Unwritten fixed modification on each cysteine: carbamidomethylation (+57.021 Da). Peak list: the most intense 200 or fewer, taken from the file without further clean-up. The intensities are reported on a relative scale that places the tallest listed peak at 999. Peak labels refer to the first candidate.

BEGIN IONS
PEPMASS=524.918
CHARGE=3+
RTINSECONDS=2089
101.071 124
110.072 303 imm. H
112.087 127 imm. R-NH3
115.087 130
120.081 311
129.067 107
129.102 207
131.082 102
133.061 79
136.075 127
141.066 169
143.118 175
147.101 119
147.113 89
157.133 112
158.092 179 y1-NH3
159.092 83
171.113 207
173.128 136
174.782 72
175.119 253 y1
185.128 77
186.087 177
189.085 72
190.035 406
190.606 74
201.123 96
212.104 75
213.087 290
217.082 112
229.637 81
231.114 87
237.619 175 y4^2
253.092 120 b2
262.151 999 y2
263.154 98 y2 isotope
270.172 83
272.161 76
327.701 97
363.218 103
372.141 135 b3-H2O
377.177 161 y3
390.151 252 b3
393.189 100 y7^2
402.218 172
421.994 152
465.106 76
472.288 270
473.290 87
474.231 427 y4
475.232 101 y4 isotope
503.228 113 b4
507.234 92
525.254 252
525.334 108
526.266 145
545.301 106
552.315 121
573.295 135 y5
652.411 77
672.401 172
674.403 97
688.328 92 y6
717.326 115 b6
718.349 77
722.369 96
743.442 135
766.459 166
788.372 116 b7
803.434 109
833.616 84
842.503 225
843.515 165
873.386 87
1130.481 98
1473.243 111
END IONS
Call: DHHIVDAPDVPDSR
Certainty: 99%
PTMs: none | Chemical formula: C66H101N21O24 | Calculated mass: 1571.7328 Da | Cleavages seen: 11 of 13 | Source protein: Uncharacterized protein (CHLRE_08g375050v5, A8IZF3) | Residues: 110-123 | Species: Chlamydomonas reinhardtii | Measured neutral mass: 1571.732 Da | Order not shown by the fragments: D1-H2, V5-D6

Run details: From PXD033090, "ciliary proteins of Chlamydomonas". Biological source: Chlamydomonas reinhardtii. Recorded for this sample: strain: 21gr (CC-1690, mt+); genotype: wild type; material: cilia. Proteolysis was carried out with trypsin. Instrument and fragmentation method: Q Exactive HF, HCD.